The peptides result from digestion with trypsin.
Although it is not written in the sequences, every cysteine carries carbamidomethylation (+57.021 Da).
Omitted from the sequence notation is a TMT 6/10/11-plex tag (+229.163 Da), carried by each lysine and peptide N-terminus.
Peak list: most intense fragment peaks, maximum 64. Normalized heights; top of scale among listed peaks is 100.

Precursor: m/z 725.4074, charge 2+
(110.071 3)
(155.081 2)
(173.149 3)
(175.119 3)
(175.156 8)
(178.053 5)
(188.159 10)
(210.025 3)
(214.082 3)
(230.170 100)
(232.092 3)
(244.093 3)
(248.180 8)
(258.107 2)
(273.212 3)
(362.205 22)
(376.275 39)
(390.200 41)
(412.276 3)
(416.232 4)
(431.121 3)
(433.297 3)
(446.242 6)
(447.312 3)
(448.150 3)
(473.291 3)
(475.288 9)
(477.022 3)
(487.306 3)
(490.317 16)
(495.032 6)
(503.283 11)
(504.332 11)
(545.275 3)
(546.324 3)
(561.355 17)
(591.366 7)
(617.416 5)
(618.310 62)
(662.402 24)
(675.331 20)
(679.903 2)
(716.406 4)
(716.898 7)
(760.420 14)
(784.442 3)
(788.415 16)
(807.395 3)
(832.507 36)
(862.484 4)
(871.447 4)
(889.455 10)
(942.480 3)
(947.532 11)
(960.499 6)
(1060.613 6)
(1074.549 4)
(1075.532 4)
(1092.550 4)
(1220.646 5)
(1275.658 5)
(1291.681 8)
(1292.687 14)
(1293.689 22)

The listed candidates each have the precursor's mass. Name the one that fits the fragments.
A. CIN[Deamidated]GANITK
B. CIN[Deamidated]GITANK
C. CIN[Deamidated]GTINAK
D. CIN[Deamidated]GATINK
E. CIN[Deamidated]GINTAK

Candidate B. Matching b and y ions: 9 for A, 15 for B, 12 for C, 11 for D and 12 for E.

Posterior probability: 99%
Interpreted peaks: 230.170 = cleaved tag; 362.205 = a1; 376.275 = y1; 390.200 = b1; 473.291 = y2-NH3; 475.288 = a2; 490.317 = y2; 503.283 = b2; 561.355 = y3; 618.310 = b3; 662.402 = y4; 675.331 = b4; 716.406 = precursor-H2O²⁺; 716.898 = precursor-NH3²⁺; 760.420 = a5; 788.415 = b5; 832.507 = y6; 871.447 = b6-H2O; 889.455 = b6; 942.480 = b7-H2O; 947.532 = y7; 960.499 = b7; 1060.613 = y8; 1074.549 = b8